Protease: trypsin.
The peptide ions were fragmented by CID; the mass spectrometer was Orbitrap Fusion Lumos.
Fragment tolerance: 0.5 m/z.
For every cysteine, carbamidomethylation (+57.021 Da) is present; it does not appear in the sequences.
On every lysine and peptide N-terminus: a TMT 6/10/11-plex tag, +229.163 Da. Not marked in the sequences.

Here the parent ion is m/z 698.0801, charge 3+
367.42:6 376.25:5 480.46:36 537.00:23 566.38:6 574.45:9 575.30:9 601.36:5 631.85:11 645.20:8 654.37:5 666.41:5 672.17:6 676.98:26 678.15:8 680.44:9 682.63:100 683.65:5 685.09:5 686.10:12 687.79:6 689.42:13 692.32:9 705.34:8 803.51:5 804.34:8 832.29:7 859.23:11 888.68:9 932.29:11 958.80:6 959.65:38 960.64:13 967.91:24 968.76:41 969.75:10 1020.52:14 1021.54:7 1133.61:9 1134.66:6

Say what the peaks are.
y2++ = 367.42, y1+ = 376.25, y4++ = 480.46, y5++ = 537.00, b4+ = 574.45, y6++ = 601.36, b11++ = 680.44, parent-H2O+++ = 692.32, b5+ = 705.34, y10++ = 803.51, b6+ = 804.34, b12++ = 859.23, y12++ = 888.68, y4+ = 959.65, y4+ isotope = 960.64, b8+ = 1020.52, b8+ isotope = 1021.54, b9+ = 1133.61, b9+ isotope = 1134.66

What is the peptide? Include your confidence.
SLGSMVSEIPEKK
P(correct): 99%
Not ruled out: n/a

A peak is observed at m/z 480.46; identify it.
The ion y4++ accounts for m/z 480.46: the last 4 residues (PEKK), charge 2+.